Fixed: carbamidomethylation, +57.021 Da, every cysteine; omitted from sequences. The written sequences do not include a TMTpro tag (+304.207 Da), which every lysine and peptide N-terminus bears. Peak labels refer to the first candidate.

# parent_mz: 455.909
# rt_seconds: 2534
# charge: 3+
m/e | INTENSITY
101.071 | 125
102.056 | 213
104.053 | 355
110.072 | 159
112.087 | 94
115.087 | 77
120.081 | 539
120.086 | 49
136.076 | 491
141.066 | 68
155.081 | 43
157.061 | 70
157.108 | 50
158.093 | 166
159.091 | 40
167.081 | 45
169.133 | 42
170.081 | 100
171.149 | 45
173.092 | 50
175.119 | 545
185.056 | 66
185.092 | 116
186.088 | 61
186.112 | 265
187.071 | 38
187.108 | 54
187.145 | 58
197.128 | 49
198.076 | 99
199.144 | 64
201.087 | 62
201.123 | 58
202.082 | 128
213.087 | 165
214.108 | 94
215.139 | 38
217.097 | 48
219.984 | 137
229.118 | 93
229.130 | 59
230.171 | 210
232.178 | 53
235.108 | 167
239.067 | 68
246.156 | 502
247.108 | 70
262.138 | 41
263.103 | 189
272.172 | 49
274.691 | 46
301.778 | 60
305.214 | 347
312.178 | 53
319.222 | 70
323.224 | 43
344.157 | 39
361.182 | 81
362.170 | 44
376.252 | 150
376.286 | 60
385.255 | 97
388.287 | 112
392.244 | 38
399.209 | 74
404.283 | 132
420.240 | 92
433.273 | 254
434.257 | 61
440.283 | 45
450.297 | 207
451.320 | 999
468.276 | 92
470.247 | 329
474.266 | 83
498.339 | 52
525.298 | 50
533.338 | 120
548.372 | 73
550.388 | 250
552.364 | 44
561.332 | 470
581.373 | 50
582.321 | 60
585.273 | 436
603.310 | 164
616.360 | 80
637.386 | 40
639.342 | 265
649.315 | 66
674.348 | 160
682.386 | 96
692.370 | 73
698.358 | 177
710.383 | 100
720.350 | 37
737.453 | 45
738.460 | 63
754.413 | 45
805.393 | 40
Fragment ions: 101.07 is Imm-Q, 102.06 is Imm-E, 104.05 is Imm-M, 112.09 is Imm-R-NH3, 157.11 is y1-H2O, 158.09 is y1-NH3, 175.12 is y1, 229.13 is y2-NH3, 246.16 is y2, 305.21 is intact tag, 344.16 is y3-NH3, 361.18 is y3, 376.25 is b1, 433.27 is b2, 474.27 is y4, 533.34 is a3, 561.33 is b3, 603.31 is y5, 674.35 is y6, 692.37 is b4, 805.39 is y7
ID: AGQMAELDAR [0.99]
Mods: only the fixed ones
Chemical formula: C50[13C]7H97N15[15N]2O19S
Cleavages seen: 9 of 9

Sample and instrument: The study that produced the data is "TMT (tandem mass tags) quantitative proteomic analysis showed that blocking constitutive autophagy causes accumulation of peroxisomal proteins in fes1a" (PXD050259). Material from Arabidopsis thaliana was analysed. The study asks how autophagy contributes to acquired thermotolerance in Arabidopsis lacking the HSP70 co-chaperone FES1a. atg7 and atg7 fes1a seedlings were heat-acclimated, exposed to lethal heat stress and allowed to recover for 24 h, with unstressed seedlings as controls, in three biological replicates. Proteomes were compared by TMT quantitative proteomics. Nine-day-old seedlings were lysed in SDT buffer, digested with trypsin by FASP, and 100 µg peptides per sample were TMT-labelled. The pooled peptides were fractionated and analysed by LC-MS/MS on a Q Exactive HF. Experimental condition: material: seedlings; medium: MS solid medium. Proteolytic enzyme: trypsin. Instrument = Q Exactive HF; fragmentation = HCD.